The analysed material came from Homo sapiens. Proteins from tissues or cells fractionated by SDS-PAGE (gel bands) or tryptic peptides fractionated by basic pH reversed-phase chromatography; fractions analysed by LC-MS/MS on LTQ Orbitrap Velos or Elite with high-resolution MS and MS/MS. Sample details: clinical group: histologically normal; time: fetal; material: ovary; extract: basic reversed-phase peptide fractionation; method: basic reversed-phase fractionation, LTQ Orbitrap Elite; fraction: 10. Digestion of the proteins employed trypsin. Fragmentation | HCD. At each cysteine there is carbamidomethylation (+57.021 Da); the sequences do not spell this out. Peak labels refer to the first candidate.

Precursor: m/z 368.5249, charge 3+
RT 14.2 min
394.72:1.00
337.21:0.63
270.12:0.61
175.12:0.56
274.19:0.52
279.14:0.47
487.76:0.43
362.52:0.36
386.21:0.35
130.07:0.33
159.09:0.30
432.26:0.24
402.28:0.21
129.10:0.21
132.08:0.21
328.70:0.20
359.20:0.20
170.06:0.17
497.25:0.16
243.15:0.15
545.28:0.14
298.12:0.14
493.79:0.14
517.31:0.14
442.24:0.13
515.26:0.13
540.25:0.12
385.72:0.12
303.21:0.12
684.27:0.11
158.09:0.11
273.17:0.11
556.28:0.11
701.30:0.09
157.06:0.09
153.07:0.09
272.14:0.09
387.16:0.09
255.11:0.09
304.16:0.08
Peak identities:
| m/z | ion |
|---|---|
| 158.09 | y1-NH3 |
| 159.09 | imm W |
| 175.12 | y1 |
| 272.14 | int(DR) |
| 274.19 | y2 |
| 298.12 | b2-H2O |
| 328.70 | y5-NH3^2 |
| 337.21 | y5^2 |
| 362.52 | precursor-H2O^3 |
| 385.72 | y6-H2O^2 |
| 386.21 | y6-NH3^2 |
| 387.16 | int(DRD) |
| 394.72 | y6^2 |
| 402.28 | y3 |
| 487.76 | y7^2 |
| 515.26 | int(DRDK) |
| 517.31 | y4 |
| 684.27 | b5-H2O |
Proposed peptides:
1. EWDRDKVR: very high
Chemical formula: C47H74N16O15
Calculated mass: 1102.5520 Da
Mass error: +0.8 ppm
Matched intensity: 57%
Backbone bonds with an ion: 7 of 7
Protein match: Apoptotic chromatin condensation inducer in the nucleus (ACIN1, Q9UKV3)
Residues: 1164-1171
Species: Homo sapiens
Precursor neutral mass: 1102.553 Da